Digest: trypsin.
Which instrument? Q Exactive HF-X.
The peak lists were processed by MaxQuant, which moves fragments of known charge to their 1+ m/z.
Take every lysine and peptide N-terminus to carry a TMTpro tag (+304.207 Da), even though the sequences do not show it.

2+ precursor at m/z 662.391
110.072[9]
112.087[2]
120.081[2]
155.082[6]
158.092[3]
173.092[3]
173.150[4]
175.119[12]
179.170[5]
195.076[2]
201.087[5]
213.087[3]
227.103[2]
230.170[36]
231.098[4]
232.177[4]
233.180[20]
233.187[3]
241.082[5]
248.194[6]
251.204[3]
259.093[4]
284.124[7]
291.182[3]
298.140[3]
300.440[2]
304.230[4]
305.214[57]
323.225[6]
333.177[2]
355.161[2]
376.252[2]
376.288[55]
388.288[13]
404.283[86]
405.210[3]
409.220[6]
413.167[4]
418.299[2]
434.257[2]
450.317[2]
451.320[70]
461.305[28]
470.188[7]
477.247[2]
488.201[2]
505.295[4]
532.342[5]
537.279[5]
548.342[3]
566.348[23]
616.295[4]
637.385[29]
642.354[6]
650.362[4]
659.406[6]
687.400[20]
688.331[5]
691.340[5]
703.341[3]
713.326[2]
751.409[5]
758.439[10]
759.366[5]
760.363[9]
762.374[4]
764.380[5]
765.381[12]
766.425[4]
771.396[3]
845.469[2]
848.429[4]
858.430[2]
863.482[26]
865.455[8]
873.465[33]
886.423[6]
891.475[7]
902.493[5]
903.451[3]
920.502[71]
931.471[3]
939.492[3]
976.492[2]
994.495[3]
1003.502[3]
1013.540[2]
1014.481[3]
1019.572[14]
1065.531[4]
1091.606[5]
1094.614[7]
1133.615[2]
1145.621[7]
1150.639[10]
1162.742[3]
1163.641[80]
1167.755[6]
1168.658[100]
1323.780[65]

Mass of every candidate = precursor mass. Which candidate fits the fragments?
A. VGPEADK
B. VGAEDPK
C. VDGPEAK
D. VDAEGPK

A, peptide VGPEADK.

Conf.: 99%
What each peak is: b1 at 404.283; y6 at 920.502; y1 at 451.320; p at 1323.780; tag ion at 305.214; a1 at 376.288; b6 at 873.465; y3 at 637.385; b2 at 461.305; y5 at 863.482; y2 at 566.348; b4 at 687.400; b5 at 758.439; GPE internal at 284.124; a4 at 659.406; y6-H2O at 902.493; PEAD internal at 413.167; y4 at 766.425; y2-H2O at 548.342; PEA internal at 298.140; GPEA internal at 355.161; y5-H2O at 845.469